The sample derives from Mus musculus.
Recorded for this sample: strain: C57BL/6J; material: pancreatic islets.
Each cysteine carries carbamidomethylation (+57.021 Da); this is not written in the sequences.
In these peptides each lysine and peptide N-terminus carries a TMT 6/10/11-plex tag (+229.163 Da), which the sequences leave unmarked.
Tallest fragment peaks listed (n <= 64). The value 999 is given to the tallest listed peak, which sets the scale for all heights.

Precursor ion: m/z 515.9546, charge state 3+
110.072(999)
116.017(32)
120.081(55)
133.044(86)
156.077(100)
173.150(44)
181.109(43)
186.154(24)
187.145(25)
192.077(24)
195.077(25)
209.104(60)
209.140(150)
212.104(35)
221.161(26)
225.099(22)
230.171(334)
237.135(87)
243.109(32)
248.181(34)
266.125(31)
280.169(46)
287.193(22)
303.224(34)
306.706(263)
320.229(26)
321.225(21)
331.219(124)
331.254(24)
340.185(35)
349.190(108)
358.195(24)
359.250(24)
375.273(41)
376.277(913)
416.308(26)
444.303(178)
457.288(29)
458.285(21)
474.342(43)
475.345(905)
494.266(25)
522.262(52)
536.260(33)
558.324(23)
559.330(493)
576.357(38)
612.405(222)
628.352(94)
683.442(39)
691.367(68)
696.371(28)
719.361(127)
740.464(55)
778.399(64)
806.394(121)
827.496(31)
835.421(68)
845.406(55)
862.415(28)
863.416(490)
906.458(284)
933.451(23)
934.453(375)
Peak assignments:
376.28 → y1 +K
475.35 → y2 +V
612.41 → y3 +H
306.71 → y3²⁺
683.44 → y4 +A
740.46 → y5 +G
827.50 → y6 +S
494.27 → y7²⁺ +C
331.22 → b1 +T
444.30 → b2 +L
559.33 → b3 +N[Deamidated]
719.36 → b4 +C
806.39 → b5 +S
863.42 → b6 +G
934.45 → b7 +A
536.26 → b8²⁺ +H
359.25 → y1-NH3
845.41 → b6-H2O
303.22 → a1
416.31 → a2
691.37 → a4
778.40 → a5
835.42 → a6
906.46 → a7
181.11 → int AH-CO
209.10 → int AH
209.14 → int HV-CO
237.14 → int HV
266.13 → int GAH
110.07 → H immonium
133.04 → C(cam) immonium
230.17 → tag ion
Best match: TLN[Deamidated]CSGAHVK, 99%
Modifications: deamidation on N3
Formula: C60[13C]8H114N16[15N]2O20S
Error: +2.1 ppm
Intensity explained: 85%